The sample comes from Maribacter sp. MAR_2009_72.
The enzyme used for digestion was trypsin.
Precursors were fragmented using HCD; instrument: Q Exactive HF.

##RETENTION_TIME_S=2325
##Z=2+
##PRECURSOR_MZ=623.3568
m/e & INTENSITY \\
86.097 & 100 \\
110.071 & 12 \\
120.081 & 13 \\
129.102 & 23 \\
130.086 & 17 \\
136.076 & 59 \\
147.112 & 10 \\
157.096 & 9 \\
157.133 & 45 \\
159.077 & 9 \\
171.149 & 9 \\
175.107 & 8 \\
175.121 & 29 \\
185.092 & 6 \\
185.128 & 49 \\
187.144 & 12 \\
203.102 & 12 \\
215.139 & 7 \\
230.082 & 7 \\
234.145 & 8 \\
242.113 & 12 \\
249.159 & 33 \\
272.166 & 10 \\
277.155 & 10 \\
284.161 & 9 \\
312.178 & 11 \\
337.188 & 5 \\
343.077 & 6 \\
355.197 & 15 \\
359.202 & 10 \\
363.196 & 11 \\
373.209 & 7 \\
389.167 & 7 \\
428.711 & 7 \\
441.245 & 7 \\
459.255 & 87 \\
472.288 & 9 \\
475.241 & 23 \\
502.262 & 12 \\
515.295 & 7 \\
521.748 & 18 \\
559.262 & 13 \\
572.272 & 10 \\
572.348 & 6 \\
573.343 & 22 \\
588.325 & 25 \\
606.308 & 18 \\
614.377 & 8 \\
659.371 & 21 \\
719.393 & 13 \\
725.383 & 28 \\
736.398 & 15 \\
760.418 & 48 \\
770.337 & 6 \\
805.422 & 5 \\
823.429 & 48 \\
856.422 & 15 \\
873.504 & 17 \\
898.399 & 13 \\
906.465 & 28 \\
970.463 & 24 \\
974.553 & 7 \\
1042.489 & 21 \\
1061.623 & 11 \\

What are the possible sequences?
1) IASTLTSIPGASK - 99%

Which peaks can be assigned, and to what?
* 86.10 = imm(L/I)
* 129.10 = y1-H2O
* 130.09 = y1-NH3
* 147.11 = y1
* 157.13 = a2
* 185.13 = b2
* 234.15 = y2
* 355.20 = b4-H2O
* 373.21 = b4
* 441.25 = y5-H2O
* 459.26 = y5
* 659.37 = y7
* 760.42 = y8
* 873.50 = y9
* 974.55 = y10
Probable co-eluting peptide: LYM(+15.99)SYTLSPR [z=2] - b2 277.16, y3 359.20, y4 472.29, y6 736.40, y7 823.43, y8 970.46